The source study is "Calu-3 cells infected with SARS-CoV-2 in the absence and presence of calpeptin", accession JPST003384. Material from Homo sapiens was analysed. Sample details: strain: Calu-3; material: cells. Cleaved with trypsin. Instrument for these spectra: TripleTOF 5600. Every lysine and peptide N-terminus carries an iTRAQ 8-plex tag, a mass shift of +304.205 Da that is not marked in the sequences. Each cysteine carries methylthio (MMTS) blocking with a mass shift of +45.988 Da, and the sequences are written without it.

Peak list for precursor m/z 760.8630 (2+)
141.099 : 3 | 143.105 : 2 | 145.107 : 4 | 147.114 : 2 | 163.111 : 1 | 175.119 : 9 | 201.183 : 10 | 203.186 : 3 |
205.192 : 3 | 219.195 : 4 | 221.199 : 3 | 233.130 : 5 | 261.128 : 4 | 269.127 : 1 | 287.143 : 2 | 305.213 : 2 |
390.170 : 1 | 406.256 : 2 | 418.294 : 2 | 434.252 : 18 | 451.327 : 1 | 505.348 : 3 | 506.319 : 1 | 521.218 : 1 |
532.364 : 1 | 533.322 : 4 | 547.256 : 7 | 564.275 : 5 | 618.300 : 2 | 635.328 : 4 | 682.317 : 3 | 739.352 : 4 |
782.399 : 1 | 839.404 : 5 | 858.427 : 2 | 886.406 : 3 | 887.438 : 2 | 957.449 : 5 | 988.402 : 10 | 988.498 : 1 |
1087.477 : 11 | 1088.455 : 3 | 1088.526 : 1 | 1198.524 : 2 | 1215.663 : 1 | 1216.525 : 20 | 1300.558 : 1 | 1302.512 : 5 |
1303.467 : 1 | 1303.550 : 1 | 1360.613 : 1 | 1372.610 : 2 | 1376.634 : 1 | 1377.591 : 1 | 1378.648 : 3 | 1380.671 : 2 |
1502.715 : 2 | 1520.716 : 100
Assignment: EVCGFAPYER [0.99]
Modified residues: only the fixed ones; Calculated monoisotopic mass: 1519.7106 Da; Precursor mass error: +0.5 ppm; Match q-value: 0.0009; Order taken from the database: P7-E9
Ions assigned:
141.099 : 3 <?> | 143.105 : 2 <?> | 145.107 : 4 <?> | 147.114 : 2 <?> | 163.111 : 1 <?> | 175.119 : 9 <y1> | 201.183 : 10 <?> | 203.186 : 3 <?> |
205.192 : 3 <?> | 219.195 : 4 <?> | 221.199 : 3 <?> | 233.130 : 5 <?> | 261.128 : 4 <?> | 269.127 : 1 <?> | 287.143 : 2 <?> | 305.213 : 2 <whole tag> |
390.170 : 1 <?> | 406.256 : 2 <a1> | 418.294 : 2 <?> | 434.252 : 18 <b1> | 451.327 : 1 <?> | 505.348 : 3 <?> | 506.319 : 1 <?> | 521.218 : 1 <?> |
532.364 : 1 <?> | 533.322 : 4 <b2> | 547.256 : 7 <y4-NH3> | 564.275 : 5 <y4> | 618.300 : 2 <y5-NH3> | 635.328 : 4 <?> | 682.317 : 3 <b3> | 739.352 : 4 <b4> |
782.399 : 1 <y6> | 839.404 : 5 <y7> | 858.427 : 2 <?> | 886.406 : 3 <b5> | 887.438 : 2 <?> | 957.449 : 5 <b6> | 988.402 : 10 <y8> | 988.498 : 1 <?> |
1087.477 : 11 <y9> | 1088.455 : 3 <?> | 1088.526 : 1 <?> | 1198.524 : 2 <?> | 1215.663 : 1 <?> | 1216.525 : 20 <?> | 1300.558 : 1 <?> | 1302.512 : 5 <?> |
1303.467 : 1 <?> | 1303.550 : 1 <?> | 1360.613 : 1 <?> | 1372.610 : 2 <?> | 1376.634 : 1 <?> | 1377.591 : 1 <?> | 1378.648 : 3 <?> | 1380.671 : 2 <?> |
1502.715 : 2 <?> | 1520.716 : 100 <precursor>